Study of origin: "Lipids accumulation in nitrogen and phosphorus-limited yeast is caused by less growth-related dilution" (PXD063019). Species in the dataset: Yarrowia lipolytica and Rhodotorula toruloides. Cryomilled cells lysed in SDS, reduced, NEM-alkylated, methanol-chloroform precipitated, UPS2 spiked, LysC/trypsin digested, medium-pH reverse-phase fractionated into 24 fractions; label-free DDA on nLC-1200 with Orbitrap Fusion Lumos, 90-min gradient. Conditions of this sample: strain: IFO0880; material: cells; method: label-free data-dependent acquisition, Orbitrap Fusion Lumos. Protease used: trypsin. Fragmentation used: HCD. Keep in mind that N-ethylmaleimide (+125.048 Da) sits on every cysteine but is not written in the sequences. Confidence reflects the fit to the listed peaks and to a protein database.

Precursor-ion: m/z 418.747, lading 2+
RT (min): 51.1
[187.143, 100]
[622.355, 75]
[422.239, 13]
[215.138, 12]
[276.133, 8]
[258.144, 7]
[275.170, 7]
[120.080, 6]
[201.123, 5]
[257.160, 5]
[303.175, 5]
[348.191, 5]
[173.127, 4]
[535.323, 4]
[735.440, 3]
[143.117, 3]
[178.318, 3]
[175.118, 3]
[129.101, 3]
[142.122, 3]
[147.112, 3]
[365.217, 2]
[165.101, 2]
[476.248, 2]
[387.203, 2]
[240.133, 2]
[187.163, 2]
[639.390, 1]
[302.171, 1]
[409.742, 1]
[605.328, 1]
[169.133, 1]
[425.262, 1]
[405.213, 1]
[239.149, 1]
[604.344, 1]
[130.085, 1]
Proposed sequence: TISLFQK
Certainty: very strong
Mods: none
Molecular formula: C39H65N9O11
Calculated monoisotopic mass: 835.4804 Da
Matched intensity: 89%
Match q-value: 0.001
Measured neutral mass: 835.479 Da
Explained peaks:
ion	m/z
imm(F)	120.080
y1-H2O	129.101
y1-NH3	130.085
y1	147.112
internal IS-CO	173.127
a2	187.143
internal IS	201.123
b2	215.138
y2-H2O	257.160
y2-NH3	258.144
y2	275.170
internal FQ	276.133
b3	302.171
internal SLF	348.191
y3-NH3	405.213
precursor-H2O(2+)	409.742
y3	422.239
internal SLFQ	476.248
y4	535.323
y5-H2O	604.344
y5-NH3	605.328
y5	622.355
y6	735.440